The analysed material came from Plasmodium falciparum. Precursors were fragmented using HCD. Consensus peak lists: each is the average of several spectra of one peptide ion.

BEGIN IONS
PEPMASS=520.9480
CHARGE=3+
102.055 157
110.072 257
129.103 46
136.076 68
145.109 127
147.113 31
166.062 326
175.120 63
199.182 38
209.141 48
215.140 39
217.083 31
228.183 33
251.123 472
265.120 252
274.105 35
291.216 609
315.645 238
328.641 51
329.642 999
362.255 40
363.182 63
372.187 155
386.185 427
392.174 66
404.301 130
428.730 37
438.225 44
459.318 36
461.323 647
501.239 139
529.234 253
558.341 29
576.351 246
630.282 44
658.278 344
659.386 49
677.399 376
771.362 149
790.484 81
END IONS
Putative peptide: [iTRAQ4plex]-SC[Carbamidomethyl]HELITDGLK[iTRAQ4plex], almost certain
Elemental formula: C61[13C]6H113N17[15N]2O21S
Monoisotopic mass: 1559.8221 Da
Matched intensity: 75%
Protein match: Large ribosomal subunit protein P2 (MAL3P3.19, O00806)
Organism: Plasmodium falciparum
Order taken from the database: S1-C2
Ions assigned: 291.216 = y1; 404.301 = y2; 461.323 = y3; 576.351 = y4; 677.399 = y5; 790.484 = y6; 392.174 = b2; 529.234 = b3; 265.120 = b3^2; 658.278 = b4; 329.642 = b4^2; 771.362 = b5; 386.185 = b5^2; 558.341 = y4-18; 659.386 = y5-18; 501.239 = a3; 630.282 = a4; 215.140 = int(IT); 217.083 = int(TD); 274.105 = int(TDG); 102.055 = immonium E; 110.072 = immonium H; 145.109 = cleaved tag